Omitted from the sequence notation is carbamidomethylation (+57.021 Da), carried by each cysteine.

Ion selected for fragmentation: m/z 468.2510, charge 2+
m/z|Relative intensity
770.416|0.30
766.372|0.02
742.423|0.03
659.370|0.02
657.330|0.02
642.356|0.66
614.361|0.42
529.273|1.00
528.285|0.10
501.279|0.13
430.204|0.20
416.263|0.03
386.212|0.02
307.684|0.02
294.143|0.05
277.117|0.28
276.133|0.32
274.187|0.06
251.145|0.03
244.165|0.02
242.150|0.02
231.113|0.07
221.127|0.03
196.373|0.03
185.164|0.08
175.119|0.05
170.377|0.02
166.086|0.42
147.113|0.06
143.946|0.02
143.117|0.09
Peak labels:
| m/z | ion |
|---|---|
| 166.086 | y1 |
| 242.150 | internal-IQ |
| 276.133 | y2-H2O |
| 277.117 | y2-NH3 |
| 294.143 | y2 |
| 430.204 | b4 |
| 501.279 | a5 |
| 529.273 | b5 |
| 614.361 | a6 |
| 642.356 | b6 |
| 742.423 | a7 |
| 770.416 | b7 |
Possible peptides:
- SRGQ(deam)VIQF - very likely
Mods: deamidation on Q4
Elemental formula: C41H66N12O13
Monoisotopic mass: 934.4872 Da
Precursor error: +0.2 ppm
Share of listed intensity explained: 83%
Species: Caenorhabditis elegans
Observed mass: 934.487 Da

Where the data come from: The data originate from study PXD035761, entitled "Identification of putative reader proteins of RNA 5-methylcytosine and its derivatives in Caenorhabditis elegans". This one is from Caenorhabditis elegans. Recorded for this sample: material: whole worm lysate, RNA bait pulldown; time: gravid adult; medium: NGM plates with E. coli HB101. Enzyme: trypsin. The mass spectrometer used for acquisition was Q Exactive. The peak lists were processed by MaxQuant, which moves fragments of known charge to their 1+ m/z.